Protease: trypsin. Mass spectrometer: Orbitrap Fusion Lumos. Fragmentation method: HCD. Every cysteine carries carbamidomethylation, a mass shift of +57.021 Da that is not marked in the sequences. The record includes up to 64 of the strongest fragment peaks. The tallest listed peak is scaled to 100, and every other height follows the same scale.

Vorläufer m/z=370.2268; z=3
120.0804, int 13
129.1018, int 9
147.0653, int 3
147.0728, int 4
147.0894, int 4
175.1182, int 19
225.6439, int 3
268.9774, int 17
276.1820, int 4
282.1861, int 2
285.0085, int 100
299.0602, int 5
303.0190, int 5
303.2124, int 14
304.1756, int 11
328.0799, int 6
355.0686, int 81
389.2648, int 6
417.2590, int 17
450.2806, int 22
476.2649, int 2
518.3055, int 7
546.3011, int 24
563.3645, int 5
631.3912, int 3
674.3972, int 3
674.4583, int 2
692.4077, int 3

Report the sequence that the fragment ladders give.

For precursor m/z 370.2268 and charge 3+: neutral mass 1107.659 Da.

Starting from water plus a proton (19.018), the y series reads from the C-terminus:
y1 175.1182: +156.1004 = R
y2 303.2124: +128.0942 = K
y3 450.2806: +147.0682 = F
y4 563.3645: +113.0839 = L/I
y5 692.4077: +129.0432 = E
Subtracting the last y ion from MH+: 416.26 = residues left unassigned

b ions, from the N-terminus, starting at a proton (1.007):
b2 304.1756: +303.1683 = maybe F + R; order not shown
b3 417.2590: +113.0834 = L/I
b4 546.3011: +129.0421 = E

Partial sequence: <303.1683>LELFKR. Any L could be I.

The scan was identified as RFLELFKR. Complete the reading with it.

RF accounts for the 303.1683 gap (calc. 303.170).
Whole peptide: calculated 1107.655 Da, measured 1107.659.

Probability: 99%
Identified fragments:
- 546.3011: b(4)
- 450.2806: y(3)
- 175.1182: y(1)
- 417.2590: b(3)
- 303.2124: y(2)
- 120.0804: Imm-F
- 304.1756: b(2)
- 518.3055: a(4)
- 389.2648: a(3)
- 563.3645: y(4)
- 276.1820: a(2)
- 692.4077: y(5)
- 225.6439: y(3) 2+
- 674.3972: y(5)-H2O
- 282.1861: y(4) 2+